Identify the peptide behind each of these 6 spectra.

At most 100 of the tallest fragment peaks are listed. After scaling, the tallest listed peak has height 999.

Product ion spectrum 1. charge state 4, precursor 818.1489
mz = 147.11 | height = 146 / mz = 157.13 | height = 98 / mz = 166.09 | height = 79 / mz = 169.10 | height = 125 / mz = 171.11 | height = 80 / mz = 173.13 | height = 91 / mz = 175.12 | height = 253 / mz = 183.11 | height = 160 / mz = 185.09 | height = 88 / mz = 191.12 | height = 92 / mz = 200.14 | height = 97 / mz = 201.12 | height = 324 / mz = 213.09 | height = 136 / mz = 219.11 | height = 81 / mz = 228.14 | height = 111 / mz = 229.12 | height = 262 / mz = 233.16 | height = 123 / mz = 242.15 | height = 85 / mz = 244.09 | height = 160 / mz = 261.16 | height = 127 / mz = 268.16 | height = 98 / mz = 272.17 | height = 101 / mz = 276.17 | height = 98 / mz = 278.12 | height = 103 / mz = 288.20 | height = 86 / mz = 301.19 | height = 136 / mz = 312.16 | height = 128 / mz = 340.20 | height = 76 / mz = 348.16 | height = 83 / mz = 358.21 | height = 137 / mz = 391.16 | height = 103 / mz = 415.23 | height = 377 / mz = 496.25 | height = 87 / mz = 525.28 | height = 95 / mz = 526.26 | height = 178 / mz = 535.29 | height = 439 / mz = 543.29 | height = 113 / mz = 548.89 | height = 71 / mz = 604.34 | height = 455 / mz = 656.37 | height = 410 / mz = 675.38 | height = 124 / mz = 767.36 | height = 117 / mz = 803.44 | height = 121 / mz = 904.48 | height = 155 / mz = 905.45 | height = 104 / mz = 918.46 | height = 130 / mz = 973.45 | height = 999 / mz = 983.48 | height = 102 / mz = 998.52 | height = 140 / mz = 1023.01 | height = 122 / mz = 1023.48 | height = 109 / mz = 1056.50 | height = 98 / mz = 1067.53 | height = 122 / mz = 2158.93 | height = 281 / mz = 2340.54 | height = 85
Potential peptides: {"LDGVSSHALSDSSTEFM[Oxidation]HQIIDQVLQGGPGK": "high, 90%"}
Modifications: oxidation on M17; Neutral mass: 3268.566 Da
Interpreted peaks: 147.11 [y1] | 201.12 [a2] | 229.12 [b2] | 301.19 [y3] | 340.20 [y4-H2O] | 358.21 [y4] | 415.23 [y5] | 526.26 [y6-NH3] | 543.29 [y6] | 604.34 [y12-NH3++] | 656.37 [y7] | 767.36 [b8] | 998.52 [y10] | 2158.93 [b20]

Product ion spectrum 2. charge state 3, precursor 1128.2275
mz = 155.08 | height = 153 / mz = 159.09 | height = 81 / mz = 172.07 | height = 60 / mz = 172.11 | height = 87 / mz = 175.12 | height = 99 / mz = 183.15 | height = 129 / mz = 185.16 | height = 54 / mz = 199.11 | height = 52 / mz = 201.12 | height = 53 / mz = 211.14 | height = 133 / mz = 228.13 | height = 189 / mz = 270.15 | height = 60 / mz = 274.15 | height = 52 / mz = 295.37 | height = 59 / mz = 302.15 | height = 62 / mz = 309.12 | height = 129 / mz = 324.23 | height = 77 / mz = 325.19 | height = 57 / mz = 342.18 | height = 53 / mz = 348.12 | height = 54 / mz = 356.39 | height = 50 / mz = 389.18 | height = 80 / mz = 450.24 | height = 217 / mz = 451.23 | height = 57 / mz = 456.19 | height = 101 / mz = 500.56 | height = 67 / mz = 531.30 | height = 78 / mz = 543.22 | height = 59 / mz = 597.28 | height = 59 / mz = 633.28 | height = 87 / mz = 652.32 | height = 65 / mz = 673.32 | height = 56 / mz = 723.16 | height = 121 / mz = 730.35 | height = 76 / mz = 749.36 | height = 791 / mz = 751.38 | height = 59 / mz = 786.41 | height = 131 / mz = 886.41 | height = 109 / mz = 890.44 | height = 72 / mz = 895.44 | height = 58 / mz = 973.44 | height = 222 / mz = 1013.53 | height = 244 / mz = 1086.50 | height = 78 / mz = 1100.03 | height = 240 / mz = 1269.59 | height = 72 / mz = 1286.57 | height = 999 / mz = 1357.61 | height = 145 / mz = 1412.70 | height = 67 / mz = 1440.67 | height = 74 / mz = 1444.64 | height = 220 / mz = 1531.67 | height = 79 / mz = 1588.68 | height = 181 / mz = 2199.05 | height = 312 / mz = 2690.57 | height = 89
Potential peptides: {"GNPGFSGLNLNIPILSSLGSSAPSESHPSDFQR": "high, 90%"}
Modifications: none; Neutral mass: 3381.661 Da
Interpreted peaks: 155.08 [internal-PG] | 172.07 [b2] | 175.12 [y1] | 183.15 [internal-IP-CO] | 201.12 [internal-LS] | 211.14 [internal-IP] | 228.13 [internal-LN] | 302.15 [internal-PGF] | 309.12 [b4-NH3] | 324.23 [internal-IPI] | 325.19 [internal-NIP] | 342.18 [internal-NLN] | 389.18 [internal-PGFS] | 450.24 [y3] | 456.19 [b5-NH3] | 543.22 [b6-NH3] | 730.35 [b8] | 749.36 [y6] | 886.41 [y7] | 973.44 [y8] | 1100.03 [y21++] | 1286.57 [y11] | 1357.61 [y12] | 1444.64 [y13] | 1531.67 [y14] | 1588.68 [y15] | 2199.05 [y21]

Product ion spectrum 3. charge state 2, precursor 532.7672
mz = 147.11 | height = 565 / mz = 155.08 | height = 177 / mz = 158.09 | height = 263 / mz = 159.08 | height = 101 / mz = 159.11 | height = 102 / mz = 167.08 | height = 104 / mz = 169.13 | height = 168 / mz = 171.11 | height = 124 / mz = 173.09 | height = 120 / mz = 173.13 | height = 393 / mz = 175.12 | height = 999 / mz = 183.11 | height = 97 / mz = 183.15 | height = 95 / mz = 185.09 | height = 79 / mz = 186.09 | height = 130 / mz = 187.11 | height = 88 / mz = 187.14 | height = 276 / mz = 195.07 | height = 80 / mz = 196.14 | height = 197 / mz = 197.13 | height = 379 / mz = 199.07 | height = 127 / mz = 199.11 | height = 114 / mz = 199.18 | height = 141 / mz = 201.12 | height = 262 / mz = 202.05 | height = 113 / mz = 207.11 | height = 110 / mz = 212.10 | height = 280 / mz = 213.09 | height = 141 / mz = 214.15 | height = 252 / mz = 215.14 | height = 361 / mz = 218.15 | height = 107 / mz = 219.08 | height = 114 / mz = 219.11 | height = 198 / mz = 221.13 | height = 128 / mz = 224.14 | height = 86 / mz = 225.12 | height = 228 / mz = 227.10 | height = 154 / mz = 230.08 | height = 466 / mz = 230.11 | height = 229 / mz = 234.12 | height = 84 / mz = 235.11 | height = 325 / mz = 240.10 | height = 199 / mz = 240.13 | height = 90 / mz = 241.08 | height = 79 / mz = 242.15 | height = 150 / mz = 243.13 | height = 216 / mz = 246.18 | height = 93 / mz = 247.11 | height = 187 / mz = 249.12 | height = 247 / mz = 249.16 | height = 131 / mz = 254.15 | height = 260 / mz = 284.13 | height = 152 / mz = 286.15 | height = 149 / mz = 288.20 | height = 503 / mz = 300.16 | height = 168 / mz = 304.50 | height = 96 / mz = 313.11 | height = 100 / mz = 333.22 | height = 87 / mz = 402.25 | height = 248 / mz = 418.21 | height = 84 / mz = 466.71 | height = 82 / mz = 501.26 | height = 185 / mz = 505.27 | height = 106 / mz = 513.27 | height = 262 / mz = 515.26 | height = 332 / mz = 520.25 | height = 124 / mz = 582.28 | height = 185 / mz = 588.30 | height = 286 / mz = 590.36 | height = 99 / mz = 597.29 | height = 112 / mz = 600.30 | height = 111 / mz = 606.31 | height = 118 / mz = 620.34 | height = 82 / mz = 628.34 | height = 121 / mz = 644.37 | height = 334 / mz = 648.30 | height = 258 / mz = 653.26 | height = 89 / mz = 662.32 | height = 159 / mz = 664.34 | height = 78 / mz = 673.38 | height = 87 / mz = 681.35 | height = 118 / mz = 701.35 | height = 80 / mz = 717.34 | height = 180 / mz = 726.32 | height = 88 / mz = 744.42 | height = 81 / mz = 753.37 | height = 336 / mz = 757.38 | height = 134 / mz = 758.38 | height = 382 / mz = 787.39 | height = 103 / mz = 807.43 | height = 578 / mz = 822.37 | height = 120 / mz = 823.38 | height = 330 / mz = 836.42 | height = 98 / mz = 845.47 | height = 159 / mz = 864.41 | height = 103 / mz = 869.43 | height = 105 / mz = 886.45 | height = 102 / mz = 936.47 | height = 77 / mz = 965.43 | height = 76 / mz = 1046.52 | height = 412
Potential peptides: {"QLPESESFK": "high, 85%", "another sequence or form": "very low, 15%"}
Modifications: none; Neutral mass: 1063.520 Da
Interpreted peaks: 147.11 [y1] | 214.15 [a2] | 224.14 [b2-H2O] | 225.12 [b2-NH3] | 242.15 [b2] | 597.29 [y5] | 726.32 [y6] | 823.38 [y7] | 936.47 [y8]

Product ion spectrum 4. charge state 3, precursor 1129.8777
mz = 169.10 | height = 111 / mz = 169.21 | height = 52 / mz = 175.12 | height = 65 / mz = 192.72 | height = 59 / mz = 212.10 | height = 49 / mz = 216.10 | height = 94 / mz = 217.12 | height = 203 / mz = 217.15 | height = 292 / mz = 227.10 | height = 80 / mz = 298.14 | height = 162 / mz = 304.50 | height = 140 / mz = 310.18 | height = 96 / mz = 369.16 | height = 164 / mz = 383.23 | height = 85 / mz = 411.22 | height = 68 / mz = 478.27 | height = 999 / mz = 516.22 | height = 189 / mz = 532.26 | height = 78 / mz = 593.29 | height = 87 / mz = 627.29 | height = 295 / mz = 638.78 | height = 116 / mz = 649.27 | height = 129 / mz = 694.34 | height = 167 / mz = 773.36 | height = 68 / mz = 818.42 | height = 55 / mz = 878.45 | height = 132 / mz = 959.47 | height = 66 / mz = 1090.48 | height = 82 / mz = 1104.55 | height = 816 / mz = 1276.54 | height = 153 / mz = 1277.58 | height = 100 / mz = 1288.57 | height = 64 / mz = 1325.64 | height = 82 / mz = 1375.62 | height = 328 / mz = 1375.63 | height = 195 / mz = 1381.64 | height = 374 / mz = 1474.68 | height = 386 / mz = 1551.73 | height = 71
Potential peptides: {"GYSFGHPSSVAGEVVFNTGLGGYPEAITDPAYK": "high, 90%"}
Modifications: none; Neutral mass: 3386.611 Da
Interpreted peaks: 169.10 [internal-PA] | 216.10 [internal-NT] | 227.10 [internal-PE] | 298.14 [internal-PEA] | 310.18 [y2] | 411.22 [internal-PEAI] | 478.27 [y4] | 593.29 [y5] | 627.29 [internal-PEAITD] | 638.78 [b13++] | 649.27 [b6] | 694.34 [y6] | 878.45 [y8] | 1090.48 [b11] | 1104.55 [y10] | 1276.54 [b13] | 1375.63 [b14] | 1381.64 [y13] | 1474.68 [b15] | 1551.73 [y15]

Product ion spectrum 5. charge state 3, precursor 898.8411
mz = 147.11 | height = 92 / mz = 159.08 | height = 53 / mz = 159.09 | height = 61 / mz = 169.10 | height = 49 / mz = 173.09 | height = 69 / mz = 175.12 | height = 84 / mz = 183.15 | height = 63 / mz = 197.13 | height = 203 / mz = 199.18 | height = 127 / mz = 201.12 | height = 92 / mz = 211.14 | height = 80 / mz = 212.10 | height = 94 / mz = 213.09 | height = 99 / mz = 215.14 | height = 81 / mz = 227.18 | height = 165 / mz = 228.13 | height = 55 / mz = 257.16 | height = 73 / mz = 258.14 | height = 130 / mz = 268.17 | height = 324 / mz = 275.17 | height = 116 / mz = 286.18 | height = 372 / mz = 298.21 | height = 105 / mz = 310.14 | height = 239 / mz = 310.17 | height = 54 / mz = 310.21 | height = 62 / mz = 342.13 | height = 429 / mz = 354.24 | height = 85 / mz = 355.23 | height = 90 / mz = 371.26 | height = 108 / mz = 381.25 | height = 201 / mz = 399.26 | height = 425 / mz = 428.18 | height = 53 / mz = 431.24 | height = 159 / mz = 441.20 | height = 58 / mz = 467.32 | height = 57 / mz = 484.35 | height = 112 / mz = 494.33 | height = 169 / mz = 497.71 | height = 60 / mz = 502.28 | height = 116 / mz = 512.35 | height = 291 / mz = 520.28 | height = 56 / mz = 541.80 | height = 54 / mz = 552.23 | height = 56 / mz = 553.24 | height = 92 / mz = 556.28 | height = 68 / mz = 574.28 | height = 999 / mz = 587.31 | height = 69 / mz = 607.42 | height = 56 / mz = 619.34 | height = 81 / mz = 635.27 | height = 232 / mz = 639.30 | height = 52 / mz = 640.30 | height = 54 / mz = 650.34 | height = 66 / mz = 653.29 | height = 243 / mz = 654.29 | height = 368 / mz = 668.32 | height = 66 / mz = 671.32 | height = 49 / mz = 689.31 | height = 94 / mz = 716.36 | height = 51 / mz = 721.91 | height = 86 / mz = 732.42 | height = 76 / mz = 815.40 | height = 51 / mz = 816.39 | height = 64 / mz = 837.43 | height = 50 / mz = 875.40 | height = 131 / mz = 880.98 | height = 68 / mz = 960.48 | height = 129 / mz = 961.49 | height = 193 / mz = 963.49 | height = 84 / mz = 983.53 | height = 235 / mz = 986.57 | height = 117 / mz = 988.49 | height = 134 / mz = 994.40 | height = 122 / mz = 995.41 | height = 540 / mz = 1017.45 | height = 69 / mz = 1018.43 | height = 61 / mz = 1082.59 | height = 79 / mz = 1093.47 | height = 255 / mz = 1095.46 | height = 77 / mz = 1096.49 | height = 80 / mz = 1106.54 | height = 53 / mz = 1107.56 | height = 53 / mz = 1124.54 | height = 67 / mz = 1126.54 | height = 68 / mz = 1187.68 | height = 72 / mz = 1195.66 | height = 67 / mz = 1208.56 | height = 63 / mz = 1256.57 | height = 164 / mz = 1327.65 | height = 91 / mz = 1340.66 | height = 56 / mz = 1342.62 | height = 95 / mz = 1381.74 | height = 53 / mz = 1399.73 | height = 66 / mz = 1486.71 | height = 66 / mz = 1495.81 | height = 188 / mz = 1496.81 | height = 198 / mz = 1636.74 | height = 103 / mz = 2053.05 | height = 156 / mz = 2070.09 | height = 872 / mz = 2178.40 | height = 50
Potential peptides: {"LTALLLPPDPIVINHVISVDPSDQK": "very high, 99%"}
Modifications: none; Neutral mass: 2693.501 Da
Interpreted peaks: 147.11 [y1] | 197.13 [b2-H2O] | 215.14 [b2] | 257.16 [y2-H2O] | 258.14 [y2-NH3] | 268.17 [b3-H2O] | 275.17 [y2] | 286.18 [b3] | 298.21 [internal-ALL] | 310.14 [internal-PPD] | 310.21 [internal-PIV] | 371.26 [a4] | 381.25 [b4-H2O] | 399.26 [b4] | 428.18 [internal-PSDQ] | 484.35 [a5] | 494.33 [b5-H2O] | 512.35 [b5] | 520.28 [internal-PPDPI] | 556.28 [y5-H2O] | 574.28 [y5] | 607.42 [b6-H2O] | 619.34 [internal-PPDPIV] | 689.31 [y6] | 875.40 [y8] | 880.98 [y16++] | 988.49 [y9] | 2053.05 [y19-NH3] | 2070.09 [y19]

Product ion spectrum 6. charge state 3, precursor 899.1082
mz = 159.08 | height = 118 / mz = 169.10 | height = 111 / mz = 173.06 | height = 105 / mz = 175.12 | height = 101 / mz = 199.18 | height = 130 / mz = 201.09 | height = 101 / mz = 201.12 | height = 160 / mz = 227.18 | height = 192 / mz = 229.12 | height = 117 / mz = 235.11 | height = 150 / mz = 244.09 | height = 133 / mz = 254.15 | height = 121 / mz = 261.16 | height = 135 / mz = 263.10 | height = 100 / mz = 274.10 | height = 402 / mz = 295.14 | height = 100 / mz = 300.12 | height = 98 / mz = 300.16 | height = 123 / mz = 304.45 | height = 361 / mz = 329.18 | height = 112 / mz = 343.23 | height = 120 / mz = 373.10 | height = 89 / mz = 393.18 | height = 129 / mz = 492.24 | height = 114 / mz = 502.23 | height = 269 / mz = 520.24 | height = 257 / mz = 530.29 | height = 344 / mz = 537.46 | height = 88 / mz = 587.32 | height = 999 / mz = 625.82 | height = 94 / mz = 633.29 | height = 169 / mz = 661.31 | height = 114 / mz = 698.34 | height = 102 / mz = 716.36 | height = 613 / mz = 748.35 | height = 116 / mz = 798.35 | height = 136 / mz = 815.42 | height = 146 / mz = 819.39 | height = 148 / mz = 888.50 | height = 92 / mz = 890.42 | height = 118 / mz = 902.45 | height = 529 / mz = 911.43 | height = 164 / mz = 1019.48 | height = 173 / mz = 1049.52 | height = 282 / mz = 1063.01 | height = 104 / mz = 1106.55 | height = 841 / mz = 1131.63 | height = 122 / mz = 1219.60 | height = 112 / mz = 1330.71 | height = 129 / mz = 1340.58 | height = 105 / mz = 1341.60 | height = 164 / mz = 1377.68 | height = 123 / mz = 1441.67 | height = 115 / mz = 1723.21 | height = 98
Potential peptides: {"SADFVVEAIGDDVGTLGFSVEGPSQAK": "very high, 99%"}
Modifications: none; Neutral mass: 2694.303 Da
Interpreted peaks: 159.08 [b2] | 173.06 [internal-GD] | 201.09 [internal-EA] | 201.12 [y2-NH3] | 229.12 [internal-VE] | 235.11 [internal-FS] | 263.10 [internal-DF] | 274.10 [b3] | 300.16 [internal-VEA] | 329.18 [y3-NH3] | 492.24 [a5] | 502.23 [b5-H2O] | 520.24 [b5] | 530.29 [y5] | 587.32 [y6] | 698.34 [y7-H2O] | 716.36 [y7] | 748.35 [b7] | 815.42 [y8] | 819.39 [b8] | 902.45 [y9] | 1049.52 [y10] | 1106.55 [y11] | 1377.68 [y14]

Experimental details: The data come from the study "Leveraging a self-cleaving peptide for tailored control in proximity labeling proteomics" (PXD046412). organism=Homo sapiens. Proteins were cut into peptides with trypsin. MS instrument: Q Exactive HF. Fragments with a clear isotope pattern were recalculated as singly charged ions.